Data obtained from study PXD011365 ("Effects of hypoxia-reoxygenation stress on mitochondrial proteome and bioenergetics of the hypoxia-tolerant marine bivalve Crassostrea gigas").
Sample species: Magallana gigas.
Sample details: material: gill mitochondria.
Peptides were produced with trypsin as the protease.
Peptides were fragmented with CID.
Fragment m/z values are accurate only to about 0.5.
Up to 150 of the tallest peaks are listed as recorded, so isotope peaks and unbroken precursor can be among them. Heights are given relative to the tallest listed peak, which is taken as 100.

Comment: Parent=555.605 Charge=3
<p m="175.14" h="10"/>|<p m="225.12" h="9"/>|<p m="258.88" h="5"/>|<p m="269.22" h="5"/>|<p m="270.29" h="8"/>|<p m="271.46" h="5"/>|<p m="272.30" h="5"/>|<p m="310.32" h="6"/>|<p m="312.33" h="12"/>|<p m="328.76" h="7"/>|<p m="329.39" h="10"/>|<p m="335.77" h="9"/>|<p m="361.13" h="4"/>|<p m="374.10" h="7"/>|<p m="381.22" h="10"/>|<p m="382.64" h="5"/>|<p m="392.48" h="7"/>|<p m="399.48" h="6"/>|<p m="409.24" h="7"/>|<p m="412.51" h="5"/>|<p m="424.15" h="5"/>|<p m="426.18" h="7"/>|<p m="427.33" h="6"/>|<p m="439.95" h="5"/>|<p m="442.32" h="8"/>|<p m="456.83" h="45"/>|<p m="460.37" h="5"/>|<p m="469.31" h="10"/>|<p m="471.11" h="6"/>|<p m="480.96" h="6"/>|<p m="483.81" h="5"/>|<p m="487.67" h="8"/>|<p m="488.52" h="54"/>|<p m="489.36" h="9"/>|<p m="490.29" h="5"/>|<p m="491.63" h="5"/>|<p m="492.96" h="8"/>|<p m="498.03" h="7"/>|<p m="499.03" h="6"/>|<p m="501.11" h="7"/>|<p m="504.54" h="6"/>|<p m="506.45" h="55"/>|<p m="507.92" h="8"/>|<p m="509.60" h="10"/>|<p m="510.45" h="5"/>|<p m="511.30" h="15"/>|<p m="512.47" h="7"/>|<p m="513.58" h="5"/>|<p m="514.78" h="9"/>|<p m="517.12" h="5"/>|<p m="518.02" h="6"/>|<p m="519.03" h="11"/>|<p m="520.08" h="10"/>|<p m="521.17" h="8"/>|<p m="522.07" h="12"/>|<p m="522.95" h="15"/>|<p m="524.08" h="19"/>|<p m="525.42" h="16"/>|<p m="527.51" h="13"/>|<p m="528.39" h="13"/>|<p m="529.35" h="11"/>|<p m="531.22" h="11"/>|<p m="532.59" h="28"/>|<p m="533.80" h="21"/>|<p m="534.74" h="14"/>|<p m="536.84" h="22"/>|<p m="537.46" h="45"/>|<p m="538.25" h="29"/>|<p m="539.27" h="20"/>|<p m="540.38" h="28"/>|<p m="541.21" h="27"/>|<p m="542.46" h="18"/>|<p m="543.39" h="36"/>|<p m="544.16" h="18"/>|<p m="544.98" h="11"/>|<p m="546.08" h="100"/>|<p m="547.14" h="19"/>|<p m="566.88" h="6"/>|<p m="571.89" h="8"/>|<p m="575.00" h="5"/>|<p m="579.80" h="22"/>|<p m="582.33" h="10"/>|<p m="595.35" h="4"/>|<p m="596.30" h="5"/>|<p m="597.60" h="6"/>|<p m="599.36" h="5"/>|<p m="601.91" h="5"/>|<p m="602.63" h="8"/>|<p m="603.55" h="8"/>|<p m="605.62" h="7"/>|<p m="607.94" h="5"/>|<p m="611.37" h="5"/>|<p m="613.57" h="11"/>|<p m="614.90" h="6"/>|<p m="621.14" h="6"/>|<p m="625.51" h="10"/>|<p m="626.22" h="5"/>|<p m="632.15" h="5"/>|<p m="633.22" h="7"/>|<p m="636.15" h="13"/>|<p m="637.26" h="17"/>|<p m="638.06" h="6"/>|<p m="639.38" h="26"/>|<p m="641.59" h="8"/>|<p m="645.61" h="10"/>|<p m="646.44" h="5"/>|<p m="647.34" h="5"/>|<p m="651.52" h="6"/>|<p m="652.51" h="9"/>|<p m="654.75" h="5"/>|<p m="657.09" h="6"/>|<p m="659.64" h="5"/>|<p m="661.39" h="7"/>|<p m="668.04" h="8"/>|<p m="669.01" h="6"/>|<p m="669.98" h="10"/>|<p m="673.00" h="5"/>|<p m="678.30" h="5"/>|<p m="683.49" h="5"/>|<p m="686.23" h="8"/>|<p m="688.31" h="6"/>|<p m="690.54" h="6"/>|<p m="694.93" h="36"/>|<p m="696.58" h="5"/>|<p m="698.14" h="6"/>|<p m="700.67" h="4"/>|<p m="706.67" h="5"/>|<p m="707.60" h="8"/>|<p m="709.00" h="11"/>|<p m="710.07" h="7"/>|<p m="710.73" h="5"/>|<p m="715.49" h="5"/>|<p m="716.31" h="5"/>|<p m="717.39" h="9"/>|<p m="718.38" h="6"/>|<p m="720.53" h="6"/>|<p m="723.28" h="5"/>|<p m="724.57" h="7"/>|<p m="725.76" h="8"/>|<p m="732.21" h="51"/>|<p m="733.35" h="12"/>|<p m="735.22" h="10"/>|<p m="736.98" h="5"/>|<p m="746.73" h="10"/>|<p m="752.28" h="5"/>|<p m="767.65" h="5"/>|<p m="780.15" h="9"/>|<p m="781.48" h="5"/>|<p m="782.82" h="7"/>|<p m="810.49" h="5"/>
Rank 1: EM(ox)DDFVELELRPR
Confidence in the match: 0.99
Next best: none found
Chemical formula: C71H113N19O25S
Monoisotopic mass: 1663.7876 Da
Bond coverage: 5 of 12
Precursor neutral mass: 1663.793 Da
Interpreted peaks: 175.14 y1 | 456.83 y7^2 | 506.45 y8^2 | 579.80 y9^2 | 636.15 b5-H2O | 694.93 y11^2